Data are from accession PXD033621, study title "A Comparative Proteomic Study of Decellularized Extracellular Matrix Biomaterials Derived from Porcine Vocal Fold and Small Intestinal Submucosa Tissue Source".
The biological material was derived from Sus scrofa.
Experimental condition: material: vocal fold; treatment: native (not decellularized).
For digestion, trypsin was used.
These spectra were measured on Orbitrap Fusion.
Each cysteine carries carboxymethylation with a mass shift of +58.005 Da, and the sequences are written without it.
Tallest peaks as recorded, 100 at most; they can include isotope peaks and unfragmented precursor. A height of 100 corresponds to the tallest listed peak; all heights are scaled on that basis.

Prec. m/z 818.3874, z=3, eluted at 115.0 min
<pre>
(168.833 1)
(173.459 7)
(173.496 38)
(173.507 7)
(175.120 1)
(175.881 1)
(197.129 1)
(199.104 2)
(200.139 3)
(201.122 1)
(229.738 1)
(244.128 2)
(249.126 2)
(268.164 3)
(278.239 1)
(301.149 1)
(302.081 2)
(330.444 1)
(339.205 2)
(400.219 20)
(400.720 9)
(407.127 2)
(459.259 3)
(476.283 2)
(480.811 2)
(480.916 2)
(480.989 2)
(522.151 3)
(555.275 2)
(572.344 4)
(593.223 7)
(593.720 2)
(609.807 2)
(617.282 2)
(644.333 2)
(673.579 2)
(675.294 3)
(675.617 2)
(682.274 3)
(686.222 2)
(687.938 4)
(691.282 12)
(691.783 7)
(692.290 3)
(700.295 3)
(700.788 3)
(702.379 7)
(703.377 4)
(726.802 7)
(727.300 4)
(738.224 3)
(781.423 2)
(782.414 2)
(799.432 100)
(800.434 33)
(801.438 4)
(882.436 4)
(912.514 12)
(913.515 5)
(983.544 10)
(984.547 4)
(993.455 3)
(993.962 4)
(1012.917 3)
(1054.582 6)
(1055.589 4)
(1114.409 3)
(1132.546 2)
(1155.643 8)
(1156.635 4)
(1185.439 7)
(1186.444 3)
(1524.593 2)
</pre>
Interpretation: ASCSDSEFTQALTAALPPESLTR [99%]
Modified residues: only the fixed ones; Precursor mass error: -1.0 ppm; Backbone bonds with an ion: 13 of 22; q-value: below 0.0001; Precursor neutral mass: 2452.140 Da
Fragment assignments: 799.432 = y7; 800.434 = y7 isotope; 400.219 = y7^2+; 912.514 = y8; 983.544 = y9; 400.720 = y7^2+ isotope; 1155.643 = y11; 1185.439 = b11; 702.379 = y6; 1054.582 = y10; 913.515 = y8 isotope; 801.438 = y7 2nd isotope; 984.547 = y9 isotope; 1055.589 = y10 isotope; 703.377 = y6 isotope; 522.151 = b5; 1114.409 = b10; 738.224 = b7; 1186.444 = b11 isotope; 459.259 = y4-NH3; 244.128 = int TAA; 782.414 = y7-NH3; 781.423 = y7-H2O; 302.081 = b3-H2O; 407.127 = b4; 476.283 = y4; 249.126 = int FT; 201.122 = int SL; 175.120 = y1; 301.149 = int TQA